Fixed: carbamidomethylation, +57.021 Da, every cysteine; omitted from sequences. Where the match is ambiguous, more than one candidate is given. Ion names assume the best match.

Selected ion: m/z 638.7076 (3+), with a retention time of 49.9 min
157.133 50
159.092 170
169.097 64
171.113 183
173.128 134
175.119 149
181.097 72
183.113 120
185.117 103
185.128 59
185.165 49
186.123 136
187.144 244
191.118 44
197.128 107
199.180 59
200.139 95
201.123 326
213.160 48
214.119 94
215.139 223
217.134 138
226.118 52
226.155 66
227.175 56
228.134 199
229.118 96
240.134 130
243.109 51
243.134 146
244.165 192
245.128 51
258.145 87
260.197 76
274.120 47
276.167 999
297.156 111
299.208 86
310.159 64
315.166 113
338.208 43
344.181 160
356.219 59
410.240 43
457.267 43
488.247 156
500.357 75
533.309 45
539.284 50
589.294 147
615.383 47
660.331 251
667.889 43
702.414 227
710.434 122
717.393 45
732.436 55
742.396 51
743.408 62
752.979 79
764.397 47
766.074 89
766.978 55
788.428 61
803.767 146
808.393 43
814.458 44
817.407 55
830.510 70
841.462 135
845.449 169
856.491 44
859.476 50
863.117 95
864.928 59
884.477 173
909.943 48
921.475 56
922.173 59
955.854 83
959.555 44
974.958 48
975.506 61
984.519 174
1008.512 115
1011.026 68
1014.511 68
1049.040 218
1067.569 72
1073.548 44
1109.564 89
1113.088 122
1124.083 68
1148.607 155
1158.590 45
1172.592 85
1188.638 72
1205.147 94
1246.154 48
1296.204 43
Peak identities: 702.414 y6 | 175.119 y1 | 197.128 a2 | 500.357 y4 | 1067.569 b9-NH3 | 830.510 y7 | 743.408 b6 | 615.383 y5 | 959.555 y8 | 856.491 b7 | 338.208 b3 | 667.889 y11^2
Sequence: [Gln->pyro-Glu]-QILNKYLVEKSDLLVR
Assignment confidence: high, 90%
Not ruled out: none found
Calculated monoisotopic mass: 1913.0986 Da; Mass error: +1.2 ppm; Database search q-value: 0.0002; Protein: Translocon-associated protein subunit beta (SsRbeta, Q9VUZ0); Location: 33-48; Observed mass: 1913.101 Da

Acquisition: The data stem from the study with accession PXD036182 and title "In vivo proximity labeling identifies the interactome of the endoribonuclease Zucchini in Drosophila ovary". The analysed material came from Drosophila melanogaster. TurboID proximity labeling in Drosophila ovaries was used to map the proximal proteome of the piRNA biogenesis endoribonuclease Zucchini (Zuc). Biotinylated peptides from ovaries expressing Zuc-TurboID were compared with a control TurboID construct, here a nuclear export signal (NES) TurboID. Sample conditions: material: ovary; genotype: transgenic Zucchini-TurboID; treatment: bait: Zucchini-TurboID; extract: streptavidin-enriched biotinylated peptides. Enzyme: trypsin. MS/MS on Orbitrap Eclipse, fragmentation by HCD.